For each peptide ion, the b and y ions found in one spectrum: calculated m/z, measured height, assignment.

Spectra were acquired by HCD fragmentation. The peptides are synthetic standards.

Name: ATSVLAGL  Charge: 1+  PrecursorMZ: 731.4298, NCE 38
132.1019; 348 <y1>
173.0921; 1000 <b2>
189.1234; 913 <y2>
260.1241; 696 <b3>
260.1605; 565 <y3>
359.1925; 739 <b4>
373.2445; 174 <y4>
472.2766; 87 <b5>

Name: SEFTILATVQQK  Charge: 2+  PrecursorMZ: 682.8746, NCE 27
147.1128; 40 <y1>
217.0819; 330 <b2>
275.1714; 60 <y2>
364.1503; 140 <b3>
403.2299; 110 <y3>
465.1980; 190 <b4>
502.2984; 120 <y4>
574.8373; 30 <y10^2>
578.2820; 100 <b5>
603.3461; 310 <y5>
674.3832; 730 <y6>
691.3661; 50 <b6>
762.4033; 20 <b7>
787.4672; 1000 <y7>
900.5513; 300 <y8>
1001.5990; 280 <y9>
1148.6674; 170 <y10>

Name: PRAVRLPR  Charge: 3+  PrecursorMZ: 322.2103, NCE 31
136.5895; 66 <y2^2>
175.1190; 1000 <y1>
193.1315; 66 <y3^2>
254.1611; 286 <b2>
271.1821; 44 <y4^2>
272.1717; 846 <y2>
290.6875; 703 <b5^2>
320.7163; 88 <y5^2>
325.1983; 154 <b3>
347.2296; 143 <b6^2>
356.2348; 736 <y6^2>
385.2558; 352 <y3>
395.7560; 132 <b7^2>
424.2667; 198 <b4>

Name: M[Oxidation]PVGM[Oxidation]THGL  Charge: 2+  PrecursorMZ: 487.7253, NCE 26
132.1019; 30 <y1>
189.1234; 80 <y2>
245.0954; 290 <b2>
326.1823; 100 <y3>
344.1638; 340 <b3>
365.6812; 40 <y7^2>
393.6673; 170 <b7^2>
414.2076; 380 <y8^2>
422.1780; 120 <b8^2>
427.2299; 280 <y4>
548.2207; 20 <b5>
574.2654; 70 <y5>
631.2868; 1000 <y6>
649.2684; 30 <b6>
730.3552; 500 <y7>
786.3273; 30 <b7>
827.4080; 460 <y8>

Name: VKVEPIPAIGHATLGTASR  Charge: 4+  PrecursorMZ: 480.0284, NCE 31
175.1190; 50 <y1>
217.6215; 10 <y4^2>
228.1707; 50 <b2>
262.1510; 30 <y2>
277.1708; 160 <b5^2>
302.6743; 10 <y6^2>
327.2391; 30 <b3>
333.1881; 70 <y3>
417.8983; 220 <y13^3>
434.2358; 60 <y4>
456.2816; 130 <b4>
457.2462; 120 <y9^2>
485.7569; 140 <y10^2>
491.2572; 310 <y5>
542.2989; 220 <y11^2>
553.3344; 370 <b5>
577.8174; 230 <y12^2>
604.3413; 150 <y6>
626.3439; 1000 <y13^2>
666.4185; 160 <b6>
705.3890; 230 <y7>
776.4261; 240 <y8>
913.4850; 80 <y9>
970.5065; 150 <y10>
1083.5906; 30 <y11>
1154.6277; 10 <y12>

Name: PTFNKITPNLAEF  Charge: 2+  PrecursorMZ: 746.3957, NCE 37
166.0863; 952 <y1>
199.1077; 1000 <b2>
346.1761; 190 <b3>
460.2191; 397 <b4>
507.2744; 540 <b9^2>
588.3140; 492 <b5>
690.3457; 190 <y6>
701.3981; 349 <b6>
802.4457; 381 <b7>
1013.5414; 302 <b9>
1146.6154; 159 <y10>

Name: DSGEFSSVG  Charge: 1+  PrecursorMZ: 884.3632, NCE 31
175.1077; 80 <y2>
203.0663; 180 <b2>
260.0877; 170 <b3>
262.1397; 70 <y3>
389.1303; 1000 <b4>
536.1987; 410 <b5>
623.2308; 140 <b6>
710.2628; 120 <b7>